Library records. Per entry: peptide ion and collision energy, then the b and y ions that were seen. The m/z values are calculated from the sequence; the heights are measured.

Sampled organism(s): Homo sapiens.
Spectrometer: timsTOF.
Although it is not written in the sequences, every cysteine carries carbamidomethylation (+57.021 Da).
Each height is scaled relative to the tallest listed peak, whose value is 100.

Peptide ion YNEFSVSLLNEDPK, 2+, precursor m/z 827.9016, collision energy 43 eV
244.166	60	y2
278.114	96	b2
407.156	70	b3
488.235	34	y4
554.225	20	b4
602.278	46	y5
641.257	15	b5
715.362	75	y6
740.325	24	b6
828.446	59	y7
915.478	100	y8
1014.547	14	y9
1101.579	66	y10
1248.647	31	y11
1377.690	28	y12
1491.733	21	y13

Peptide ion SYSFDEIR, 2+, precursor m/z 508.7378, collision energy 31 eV
251.103	16	b2
288.203	33	y2
338.135	9	b3
417.246	17	y3
532.273	35	y4
679.341	38	y5
766.373	100	y6
929.436	25	y7

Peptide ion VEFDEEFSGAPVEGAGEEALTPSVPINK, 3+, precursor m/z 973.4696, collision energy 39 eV
428.250	64	y8^2
471.293	62	y4
491.214	100	b4
657.393	46	y6
749.299	29	b6
754.446	98	y7
855.493	71	y8
896.367	38	b7
904.475	49	y18^2
968.578	77	y9
1039.615	25	y10
1085.555	52	y22^2
1111.458	92	b10
1208.511	27	b11

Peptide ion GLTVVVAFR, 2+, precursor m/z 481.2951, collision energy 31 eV
272.160	18	b3
322.187	30	y2
371.229	14	b4
393.224	18	y3
470.297	27	b5
492.293	34	y4
591.361	100	y5
690.430	49	y6
791.477	64	y7

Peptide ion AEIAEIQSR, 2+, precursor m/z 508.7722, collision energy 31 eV
390.210	85	y3
503.294	72	y4
514.251	100	b5
632.336	33	y5
703.373	62	y6
816.457	14	y7

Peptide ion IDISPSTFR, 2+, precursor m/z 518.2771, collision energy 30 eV
229.118	30	b2
423.235	20	y3
429.234	32	b4
510.267	52	y4
526.287	21	b5
607.320	100	y5
694.352	86	y6
807.436	51	y7
922.463	83	y8

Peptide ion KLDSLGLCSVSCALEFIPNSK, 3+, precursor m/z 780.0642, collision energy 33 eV
348.188	18	y3
357.213	18	b3
364.221	5	b7^2
444.245	28	b4
445.241	100	y4
557.329	16	b5
558.325	39	y5
589.797	16	y10^2
614.351	19	b6
660.818	31	b12^2
696.336	23	b13^2
705.393	21	y6
727.435	23	b7
752.879	23	b14^2
817.400	19	b15^2
834.436	15	y7
887.466	17	b8
890.934	24	b16^2
891.432	33	y16^2
947.476	25	b17^2
947.520	21	y8
947.974	2	y17^2
974.498	17	b9
1018.557	6	y9
1073.566	22	b10
1160.598	17	b11
1265.620	12	y11
1320.629	9	b12

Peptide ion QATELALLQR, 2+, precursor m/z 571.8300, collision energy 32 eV
301.151	46	b3
303.178	38	y2
416.262	100	y3
430.193	52	b4
529.346	52	y4
600.383	100	y5
614.314	55	b6
713.467	78	y6
842.509	36	y7
943.557	37	y8
1014.594	14	y9

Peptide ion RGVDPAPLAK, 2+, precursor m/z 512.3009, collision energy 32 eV
428.225	41	b4
428.287	32	y4
525.278	32	b5
596.315	48	b6
806.452	100	b8
867.493	27	y9
877.489	30	b9